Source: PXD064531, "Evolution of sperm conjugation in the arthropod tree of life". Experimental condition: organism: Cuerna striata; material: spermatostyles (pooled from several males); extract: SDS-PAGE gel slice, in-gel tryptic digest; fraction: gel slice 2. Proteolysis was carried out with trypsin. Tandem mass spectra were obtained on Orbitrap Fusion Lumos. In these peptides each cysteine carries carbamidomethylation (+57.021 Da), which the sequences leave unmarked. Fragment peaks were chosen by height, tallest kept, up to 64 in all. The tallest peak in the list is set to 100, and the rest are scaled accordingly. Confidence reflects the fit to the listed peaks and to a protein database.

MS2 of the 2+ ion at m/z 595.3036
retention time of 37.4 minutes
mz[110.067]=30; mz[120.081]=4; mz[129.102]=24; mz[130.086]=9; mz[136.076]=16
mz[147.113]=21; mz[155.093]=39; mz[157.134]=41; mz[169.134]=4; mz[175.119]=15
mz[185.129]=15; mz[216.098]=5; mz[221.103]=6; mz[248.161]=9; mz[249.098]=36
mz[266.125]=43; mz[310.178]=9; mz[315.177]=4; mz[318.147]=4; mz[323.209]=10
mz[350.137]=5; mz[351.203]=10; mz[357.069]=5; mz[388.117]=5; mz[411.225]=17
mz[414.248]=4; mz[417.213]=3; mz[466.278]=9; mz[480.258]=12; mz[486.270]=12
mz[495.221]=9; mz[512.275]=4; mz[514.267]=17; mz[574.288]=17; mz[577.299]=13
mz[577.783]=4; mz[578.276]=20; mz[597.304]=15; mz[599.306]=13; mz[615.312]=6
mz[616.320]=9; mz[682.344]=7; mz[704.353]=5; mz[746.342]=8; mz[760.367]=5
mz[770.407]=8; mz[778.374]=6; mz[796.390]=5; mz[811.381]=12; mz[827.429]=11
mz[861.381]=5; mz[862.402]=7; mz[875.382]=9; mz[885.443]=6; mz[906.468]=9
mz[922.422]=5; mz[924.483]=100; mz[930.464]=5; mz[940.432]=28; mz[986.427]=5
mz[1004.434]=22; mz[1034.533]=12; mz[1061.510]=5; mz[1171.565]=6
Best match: HQPGPVYTYK, 0.99
Modified residues: none; Formula: C56H80N14O15; Precursor mass error: -0.1 ppm; Measured neutral mass: 1188.593 Da; Stretches of unproven order: H1-Q2, P5-V6
Fragment assignments: 147.113 [y1] | 310.178 [y2] | 411.225 [y3] | 574.288 [y4] | 770.407 [y6] | 827.429 [y7] | 924.483 [y8] | 266.125 [b2] | 616.320 [b6] | 129.102 [y1-18] | 130.086 [y1-17] | 906.468 [y8-18] | 1034.533 [y9-18] | 249.098 [b2-17] | 351.203 [int PGPV] | 417.213 [int GPVY] | 514.267 [int PGPVY] | 615.312 [int PGPVYT] | 136.076 [immonium Y]